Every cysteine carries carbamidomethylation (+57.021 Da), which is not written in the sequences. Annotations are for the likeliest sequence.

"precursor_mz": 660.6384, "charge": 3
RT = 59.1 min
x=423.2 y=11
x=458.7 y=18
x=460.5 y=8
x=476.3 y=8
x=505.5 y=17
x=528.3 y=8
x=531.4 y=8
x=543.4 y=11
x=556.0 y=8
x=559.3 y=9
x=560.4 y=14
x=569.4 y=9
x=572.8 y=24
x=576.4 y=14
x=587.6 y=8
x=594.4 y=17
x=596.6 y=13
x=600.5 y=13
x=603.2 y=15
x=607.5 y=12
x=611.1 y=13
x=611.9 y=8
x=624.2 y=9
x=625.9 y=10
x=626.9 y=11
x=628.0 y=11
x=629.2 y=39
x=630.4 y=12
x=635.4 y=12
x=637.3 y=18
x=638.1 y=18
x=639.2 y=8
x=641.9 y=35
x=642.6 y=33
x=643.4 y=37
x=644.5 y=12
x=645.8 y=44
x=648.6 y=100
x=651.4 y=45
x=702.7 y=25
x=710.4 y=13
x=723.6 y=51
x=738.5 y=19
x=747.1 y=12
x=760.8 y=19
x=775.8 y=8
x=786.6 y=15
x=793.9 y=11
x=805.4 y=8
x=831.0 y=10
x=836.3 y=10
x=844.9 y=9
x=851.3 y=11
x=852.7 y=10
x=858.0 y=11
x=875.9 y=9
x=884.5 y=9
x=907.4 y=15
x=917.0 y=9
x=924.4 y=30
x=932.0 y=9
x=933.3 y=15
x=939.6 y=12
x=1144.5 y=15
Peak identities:
505.5 → y4
576.4 → y5 +A
723.6 → y6 +F
543.4 → b4
600.5 → b5 +G
572.8 → b10^2+
629.2 → b11^2+ +L
738.5 → b13^2+ +FA
Hits:
- QNNWGAWTDALFADNTR: probable, 90%
Modified residues: none
Chemical formula: C87H122N26O28
Calculated monoisotopic mass: 1978.8922 Da
Precursor mass error: +0.6 ppm
Bond coverage: 6 of 16
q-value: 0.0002
Neutral mass: 1978.893 Da

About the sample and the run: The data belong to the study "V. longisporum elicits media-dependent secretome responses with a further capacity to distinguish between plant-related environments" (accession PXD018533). This one is from Verticillium longisporum. Conditions of this sample: strain: Vl43; material: culture supernatant (exoproteome); medium: simulated xylem medium; time: 4 days in test medium after 4 days pre-culture. The peptides come from proteins digested with trypsin. Peptides were fragmented with CID and the spectra were recorded on LTQ Orbitrap Velos. MS2 resolution: low (0.5 m/z tolerance).